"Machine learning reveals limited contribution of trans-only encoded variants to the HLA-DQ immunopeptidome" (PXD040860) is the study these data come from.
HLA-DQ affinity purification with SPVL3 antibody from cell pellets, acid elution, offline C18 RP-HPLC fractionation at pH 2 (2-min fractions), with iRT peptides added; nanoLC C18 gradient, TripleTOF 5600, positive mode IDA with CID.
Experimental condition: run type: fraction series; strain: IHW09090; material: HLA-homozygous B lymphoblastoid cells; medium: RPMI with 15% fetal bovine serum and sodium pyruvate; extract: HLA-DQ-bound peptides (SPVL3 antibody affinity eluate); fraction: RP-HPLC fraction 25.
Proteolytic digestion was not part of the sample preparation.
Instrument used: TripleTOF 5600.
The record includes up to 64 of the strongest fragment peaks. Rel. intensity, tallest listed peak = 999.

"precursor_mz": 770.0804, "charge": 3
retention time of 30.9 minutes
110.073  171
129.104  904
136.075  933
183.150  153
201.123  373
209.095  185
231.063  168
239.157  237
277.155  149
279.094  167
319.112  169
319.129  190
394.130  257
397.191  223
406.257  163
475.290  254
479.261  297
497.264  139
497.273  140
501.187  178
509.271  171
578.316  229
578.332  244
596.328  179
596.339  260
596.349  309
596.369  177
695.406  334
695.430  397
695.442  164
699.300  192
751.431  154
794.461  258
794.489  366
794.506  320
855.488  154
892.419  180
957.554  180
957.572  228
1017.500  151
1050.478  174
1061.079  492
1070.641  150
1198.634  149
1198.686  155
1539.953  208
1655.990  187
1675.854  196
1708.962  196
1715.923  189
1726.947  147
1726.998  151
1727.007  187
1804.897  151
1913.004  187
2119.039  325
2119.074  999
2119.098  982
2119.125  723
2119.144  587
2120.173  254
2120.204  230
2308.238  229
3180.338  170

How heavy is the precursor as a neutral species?
The calculation (m/z − 1.00728) × 3 returns 2307.219 Da.

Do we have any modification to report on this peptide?
Yes; cyclisation to pyroglutamate on the N-terminus.

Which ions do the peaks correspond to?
{"b4": 497.273, "b5": 596.339, "b6": 695.406, "b7": 794.489, "b8": 957.554, "b8++": 479.261, "b9": 1070.641, "b10": 1198.686, "b14": 1655.990, "b15": 1726.998, "b18": 2120.173, "b5-H2O": 578.332, "b15-H2O": 1708.962, "b15-NH3++": 855.488, "prec": 2308.238, "internal YDD": 394.130, "immonium Y": 136.075}

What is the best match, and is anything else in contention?
[Gln->pyro-Glu]-QEKKVVVYLQKLDTAYDDLG (0.99)

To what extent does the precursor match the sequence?
theoretical_mz=770.0739; error=+8.5 ppm.

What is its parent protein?
Dipeptidyl peptidase 1 (CTSC, P53634), residues 60 to 79.

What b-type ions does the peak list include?
b4, b5, b6, b7, b8, b9, b10, b14, b15 and b18.